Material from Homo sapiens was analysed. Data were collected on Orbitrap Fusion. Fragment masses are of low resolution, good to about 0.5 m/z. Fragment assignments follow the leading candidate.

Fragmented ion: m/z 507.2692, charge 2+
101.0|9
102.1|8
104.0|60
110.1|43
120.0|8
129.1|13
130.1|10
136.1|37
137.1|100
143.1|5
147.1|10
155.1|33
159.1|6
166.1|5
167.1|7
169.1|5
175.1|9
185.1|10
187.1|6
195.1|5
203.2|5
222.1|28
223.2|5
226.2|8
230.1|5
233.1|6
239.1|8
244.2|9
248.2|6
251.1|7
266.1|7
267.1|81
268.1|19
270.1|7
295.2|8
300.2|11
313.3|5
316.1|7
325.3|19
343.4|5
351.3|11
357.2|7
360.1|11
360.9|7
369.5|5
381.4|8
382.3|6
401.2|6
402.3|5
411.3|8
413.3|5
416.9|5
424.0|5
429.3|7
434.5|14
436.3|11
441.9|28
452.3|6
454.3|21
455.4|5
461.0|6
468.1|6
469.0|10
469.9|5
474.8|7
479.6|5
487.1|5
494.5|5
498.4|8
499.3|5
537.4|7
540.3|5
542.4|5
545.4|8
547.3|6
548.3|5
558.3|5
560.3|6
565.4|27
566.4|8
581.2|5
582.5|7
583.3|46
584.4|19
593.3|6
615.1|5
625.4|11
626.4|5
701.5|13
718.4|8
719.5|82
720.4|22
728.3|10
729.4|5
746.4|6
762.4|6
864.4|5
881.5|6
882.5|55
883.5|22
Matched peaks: 136.1: immonium Y; 137.1: y1-H2O; 155.1: y1; 267.1: a2; 295.2: b2; 325.3: y3; 351.3: y6-H2O++; 360.1: y6++; 436.3: y4-H2O; 441.9: y7++; 454.3: y4; 455.4: y4 13C; 560.3: b4; 565.4: y5-H2O; 583.3: y5; 584.4: y5 13C; 701.5: y6-H2O; 719.5: y6; 720.4: y6 13C; 728.3: b6-H2O; 729.4: b6-H2O 13C; 746.4: b6; 864.4: y7-H2O; 882.5: y7; 883.5: y7 13C
Peptide: MYK[Label:13C(6)15N(2)]EEGLK[Label:13C(6)15N(2)]
Est. probability: 0.99
Modifications: a heavy SILAC label on K3 and a heavy SILAC label on K8
Molecular formula: C32[13C]12H72N6[15N]4O14S
Calculated mass: 1012.5234 Da
Precursor mass error: +0.4 ppm
Source protein: Solute carrier family 25 member 3 (SLC25A3, Q00325)